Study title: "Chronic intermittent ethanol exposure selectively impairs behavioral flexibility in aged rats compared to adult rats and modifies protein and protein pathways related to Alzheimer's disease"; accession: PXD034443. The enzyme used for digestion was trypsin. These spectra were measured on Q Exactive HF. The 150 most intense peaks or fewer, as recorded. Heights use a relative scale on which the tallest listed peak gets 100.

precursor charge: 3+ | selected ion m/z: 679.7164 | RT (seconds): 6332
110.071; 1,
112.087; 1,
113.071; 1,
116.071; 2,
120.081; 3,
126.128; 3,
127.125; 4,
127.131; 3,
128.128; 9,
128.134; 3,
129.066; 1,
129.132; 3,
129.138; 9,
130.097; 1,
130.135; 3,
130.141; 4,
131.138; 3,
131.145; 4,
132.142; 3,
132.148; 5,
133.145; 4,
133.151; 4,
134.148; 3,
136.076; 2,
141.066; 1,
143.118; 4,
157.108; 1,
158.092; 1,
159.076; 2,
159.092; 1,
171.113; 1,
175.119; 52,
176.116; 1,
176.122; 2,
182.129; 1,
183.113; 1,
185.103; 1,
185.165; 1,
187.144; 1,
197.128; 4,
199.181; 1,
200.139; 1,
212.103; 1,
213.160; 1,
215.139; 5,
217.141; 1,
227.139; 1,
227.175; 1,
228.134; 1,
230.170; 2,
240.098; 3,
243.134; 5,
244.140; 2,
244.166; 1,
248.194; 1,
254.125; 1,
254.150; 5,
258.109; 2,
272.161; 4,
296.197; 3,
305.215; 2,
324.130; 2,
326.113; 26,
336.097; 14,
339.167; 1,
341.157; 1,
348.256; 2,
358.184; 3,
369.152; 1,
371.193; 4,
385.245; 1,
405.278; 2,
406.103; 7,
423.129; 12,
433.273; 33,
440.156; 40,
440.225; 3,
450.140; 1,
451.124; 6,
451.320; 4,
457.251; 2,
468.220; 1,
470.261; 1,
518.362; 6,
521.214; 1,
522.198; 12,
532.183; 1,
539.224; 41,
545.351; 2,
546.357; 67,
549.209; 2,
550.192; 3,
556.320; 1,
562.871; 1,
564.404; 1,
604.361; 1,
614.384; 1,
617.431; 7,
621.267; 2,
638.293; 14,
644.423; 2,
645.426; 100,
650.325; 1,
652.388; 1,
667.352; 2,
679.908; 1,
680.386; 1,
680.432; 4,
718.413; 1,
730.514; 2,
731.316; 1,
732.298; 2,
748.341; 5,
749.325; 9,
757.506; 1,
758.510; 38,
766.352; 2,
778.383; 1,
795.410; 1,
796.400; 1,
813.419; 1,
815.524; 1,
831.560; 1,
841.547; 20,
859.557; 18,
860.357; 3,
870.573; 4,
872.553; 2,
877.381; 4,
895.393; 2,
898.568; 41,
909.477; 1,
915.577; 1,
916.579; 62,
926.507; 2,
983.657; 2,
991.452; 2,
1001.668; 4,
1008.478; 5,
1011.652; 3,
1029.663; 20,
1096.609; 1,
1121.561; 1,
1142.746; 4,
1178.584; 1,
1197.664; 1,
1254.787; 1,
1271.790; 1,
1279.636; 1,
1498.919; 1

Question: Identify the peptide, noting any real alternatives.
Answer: {"[TMTpro]-QIVLTGILEQVVNC[Trioxidation]R": "90%"}

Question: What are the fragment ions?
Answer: 112.087 Imm-R-NH3, 126.128 reporter ion, 127.125 reporter ion, 127.131 reporter ion, 128.128 reporter ion, 128.134 reporter ion, 129.132 reporter ion, 129.138 reporter ion, 130.135 reporter ion, 130.141 reporter ion, 131.138 reporter ion, 131.145 reporter ion, 132.142 reporter ion, 132.148 reporter ion, 133.145 reporter ion, 133.151 reporter ion, 134.148 reporter ion, 141.066 internal TG-H2O, 143.118 internal GI-CO, 157.108 y1-H2O+, 158.092 y1-NH3+, 159.076 internal TG, 171.113 internal GI, 175.119 y1+, 176.122 y1+ iso1, 185.165 internal IV-CO, 187.144 internal LT-CO, 197.128 internal LT-H2O, 199.181 internal IL-CO, 200.139 internal QV-CO, 213.160 internal IV, 215.139 internal LT, 227.175 internal IL, 228.134 internal QV, 240.098 internal EQ-H2O, 243.134 internal LE, 244.140 internal LE iso1, 254.150 internal LTG-H2O, 258.109 internal EQ, 272.161 internal LTG, 305.215 cleaved tag, 326.113 y2+, 371.193 internal LEQ, 385.245 internal LTGI, 405.278 a1+, 423.129 y3-NH3+, 433.273 b1+, 440.156 y3+, 470.261 internal LEQV, 518.362 a2+, 521.214 y4-H2O+, 522.198 y4-NH3+, 539.224 y4+, 546.357 b2+, 617.431 a3+, 621.267 y5-NH3+, 638.293 y5+, 645.426 b3+, 730.514 a4+, 749.325 y6-NH3+, 758.510 b4+, 766.352 y6+, 831.560 a5+, 841.547 b5-H2O+, 859.557 b5+, 877.381 y7-H2O+, 895.393 y7+, 898.568 b6-H2O+, 916.579 b6+, 991.452 y8-NH3+, 1001.668 a7+, 1008.478 y8+, 1011.652 b7-H2O+, 1029.663 b7+, 1121.561 y9+, 1142.746 b8+, 1178.584 y10+, 1271.790 b9+, 1279.636 y11+, 1498.919 b11+

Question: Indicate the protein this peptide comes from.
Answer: Vacuolar protein sorting-associated protein 35 (Vps35, A0A8I6AI89), residues 240 to 254.